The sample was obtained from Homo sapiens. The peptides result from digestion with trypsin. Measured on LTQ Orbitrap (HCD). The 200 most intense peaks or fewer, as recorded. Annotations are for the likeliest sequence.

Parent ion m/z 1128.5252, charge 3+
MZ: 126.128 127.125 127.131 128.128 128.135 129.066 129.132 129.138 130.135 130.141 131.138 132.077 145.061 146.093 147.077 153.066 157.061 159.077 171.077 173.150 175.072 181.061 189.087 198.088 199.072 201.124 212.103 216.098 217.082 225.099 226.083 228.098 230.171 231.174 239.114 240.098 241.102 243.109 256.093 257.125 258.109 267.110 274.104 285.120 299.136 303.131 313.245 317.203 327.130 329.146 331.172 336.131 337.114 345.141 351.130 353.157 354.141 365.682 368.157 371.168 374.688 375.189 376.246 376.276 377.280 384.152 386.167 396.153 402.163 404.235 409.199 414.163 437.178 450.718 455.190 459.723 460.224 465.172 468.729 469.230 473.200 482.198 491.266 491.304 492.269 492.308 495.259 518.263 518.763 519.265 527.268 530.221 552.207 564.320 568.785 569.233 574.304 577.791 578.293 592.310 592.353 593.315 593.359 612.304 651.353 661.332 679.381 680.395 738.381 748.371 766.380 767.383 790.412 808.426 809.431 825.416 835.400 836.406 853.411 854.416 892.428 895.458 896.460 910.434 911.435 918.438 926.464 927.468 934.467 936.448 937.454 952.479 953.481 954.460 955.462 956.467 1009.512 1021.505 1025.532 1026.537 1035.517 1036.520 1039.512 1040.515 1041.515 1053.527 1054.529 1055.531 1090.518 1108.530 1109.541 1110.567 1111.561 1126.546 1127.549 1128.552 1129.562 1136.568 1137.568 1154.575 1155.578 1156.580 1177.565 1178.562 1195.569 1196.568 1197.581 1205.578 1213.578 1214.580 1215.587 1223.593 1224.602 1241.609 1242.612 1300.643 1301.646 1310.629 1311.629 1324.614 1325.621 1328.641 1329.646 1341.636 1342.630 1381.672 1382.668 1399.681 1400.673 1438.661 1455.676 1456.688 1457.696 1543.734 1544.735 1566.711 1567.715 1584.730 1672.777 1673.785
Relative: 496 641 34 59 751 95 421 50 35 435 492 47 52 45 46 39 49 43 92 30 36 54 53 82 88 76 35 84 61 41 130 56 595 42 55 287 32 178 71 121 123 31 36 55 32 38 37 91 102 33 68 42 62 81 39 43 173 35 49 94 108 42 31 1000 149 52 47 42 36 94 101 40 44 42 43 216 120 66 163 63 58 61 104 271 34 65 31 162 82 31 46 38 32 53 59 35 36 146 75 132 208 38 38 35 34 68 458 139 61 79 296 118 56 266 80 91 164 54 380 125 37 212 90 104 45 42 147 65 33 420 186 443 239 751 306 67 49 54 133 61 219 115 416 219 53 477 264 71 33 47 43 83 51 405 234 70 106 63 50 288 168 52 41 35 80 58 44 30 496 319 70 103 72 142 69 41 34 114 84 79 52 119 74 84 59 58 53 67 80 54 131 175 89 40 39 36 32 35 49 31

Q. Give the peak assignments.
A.
y(1) +K[TMT6plex]	376.276
y(2) +D	491.304
y(3) +T	592.353
y(4) +S	679.381
y(5) +E	808.426
y(6) +S	895.458
y(7) +G	952.479
y(8) +S	1039.512
y(9) +S	1126.546
y(10) +S	1213.578
y(11) +Q	1341.636
y(12) +N	1455.676
b(1) +[TMT6plex]-S	317.203
b(2) +S	404.235
b(3) +S	491.266
b(4) +T	592.310
b(6) +SS	766.380
b(7) +S	853.411
b(8) +T	954.460
b(9) +V	1053.527
b(10) +T	1154.575
b(11) +S	1241.609
b(12) +S	1328.641
b(13) +A	1399.681
b(14) +G	1456.688
b(15) +S	1543.734
b(16) +E	1672.777
y(5)-18	790.412
y(7)-18	934.467
y(8)-18	1021.505
y(9)-18	1108.530
y(10)-18	1195.569
y(11)-17	1324.614
y(13)-17	1566.711
b(4)-18	574.304
b(5)-18	661.332
b(6)-18	748.371
b(7)-18	835.400
b(8)-18	936.448
b(9)-18	1035.517
b(10)-18	1136.568
b(11)-18	1223.593
b(12)-18	1310.629
b(13)-18	1381.672
a(4)	564.320
a(6)	738.381
a(7)	825.416
a(8)	926.464
a(9)	1025.532
a(12)	1300.643
int(AG)	129.066
int(GS)	145.061
int(SS-28)	147.077
int(SS-18)	157.061
int(SA)	159.077
int(ST-18)	171.077
int(SS)	175.072
int(ST)	189.087
int(QS-18)	198.088
int(SE-18)	199.072
int(TV)	201.124
int(QS)	216.098
int(SE)	217.082
int(EQ-18)	240.098
int(QN)	243.109
int(GSE-18)	256.093
int(QQ)	257.125
int(EQ)	258.109
int(GSE)	274.104
int(QSS-18)	285.120
int(QSS)	303.131
int(SEQ-18)	327.130
int(SEQ)	345.141
int(EQQ-18)	368.157
int(QQN)	371.168
int(SSTV)	375.189
int(EQQ)	386.167
int(GSEQ)	402.163
int(SEQQ)	473.200
whole tag	230.171
reporter	126.128
reporter	127.125
reporter	127.131
reporter	128.128
reporter	128.135
reporter	129.132
reporter	129.138
reporter	130.135
reporter	130.141
reporter	131.138
whole tag+i	231.174
int(EQ-18)+i	241.102
y(1)+i	377.280
b(3)+i	492.269
y(2)+i	492.308
b(4)+i	593.315
y(3)+i	593.359
b(6)+i	767.383
y(5)+i	809.431
b(7)-18+i	836.406
b(7)+i	854.416
y(6)+i	896.460
a(8)+i	927.468
b(8)-18+i	937.454
y(7)+i	953.481
b(8)+i	955.462
b(8)+2i	956.467
a(9)+i	1026.537
b(9)-18+i	1036.520
y(8)+i	1040.515
y(8)+2i	1041.515
b(9)+i	1054.529
b(9)+2i	1055.531
y(9)-18+i	1109.541
y(9)+i	1127.549
y(9)+2i	1128.552
b(10)-18+i	1137.568
b(10)+i	1155.578
b(10)+2i	1156.580
y(10)-18+i	1196.568
y(10)-18+2i	1197.581
y(10)+i	1214.580
y(10)+2i	1215.587
b(11)-18+i	1224.602
b(11)+i	1242.612
a(12)+i	1301.646
b(12)-18+i	1311.629
y(11)-17+i	1325.621
b(12)+i	1329.646
y(11)+i	1342.630
b(13)-18+i	1382.668
b(13)+i	1400.673
b(14)+i	1457.696
b(15)+i	1544.735
y(13)-17+i	1567.715
b(16)+i	1673.785

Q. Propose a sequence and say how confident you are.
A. [TMT6plex]-SSSTSSSTVTSSAGSEQQNQSSSGSESTDK[TMT6plex] - 0.99

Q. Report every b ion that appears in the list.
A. b1, b2, b3, b4, b6, b7, b8, b9, b10, b11, b12, b13, b14, b15 and b16.

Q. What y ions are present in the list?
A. y1, y2, y3, y4, y5, y6, y7, y8, y9, y10, y11 and y12.